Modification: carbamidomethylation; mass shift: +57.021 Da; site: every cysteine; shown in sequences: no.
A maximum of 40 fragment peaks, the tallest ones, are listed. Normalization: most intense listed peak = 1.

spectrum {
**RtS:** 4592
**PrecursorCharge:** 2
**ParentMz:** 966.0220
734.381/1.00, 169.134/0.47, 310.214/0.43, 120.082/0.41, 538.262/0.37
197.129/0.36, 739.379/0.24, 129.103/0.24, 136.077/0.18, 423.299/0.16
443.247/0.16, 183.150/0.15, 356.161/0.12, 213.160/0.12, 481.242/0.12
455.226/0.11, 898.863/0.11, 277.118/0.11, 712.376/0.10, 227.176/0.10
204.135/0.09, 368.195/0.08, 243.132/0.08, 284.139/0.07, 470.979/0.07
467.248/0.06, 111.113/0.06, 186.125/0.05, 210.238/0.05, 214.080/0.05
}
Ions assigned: 204.135 (y2), 481.242 (y4), 538.262 (y5), 734.381 (y7), 277.118 (b2), 129.103 (y1-H2O), 186.125 (y2-H2O), 356.161 (b3-H2O), 455.226 (b4-H2O), 169.134 (internal PV-CO), 197.129 (internal PV), 213.160 (internal VL), 227.176 (internal LL), 310.214 (internal PVL), 368.195 (internal PVGN), 423.299 (internal PVLL), 120.082 (immonium F), 136.077 (immonium Y)
Top hit: EFPVLLLAGAADPVGNYGK [90%]
Error: +4.9 ppm
Matched intensity: 79%
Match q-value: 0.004
Measured neutral mass: 1930.029 Da

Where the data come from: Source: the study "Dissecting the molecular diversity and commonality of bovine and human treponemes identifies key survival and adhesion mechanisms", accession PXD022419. Conditions of this sample: material: cell pellet. enzyme=trypsin. Acquisition instrument: Q Exactive.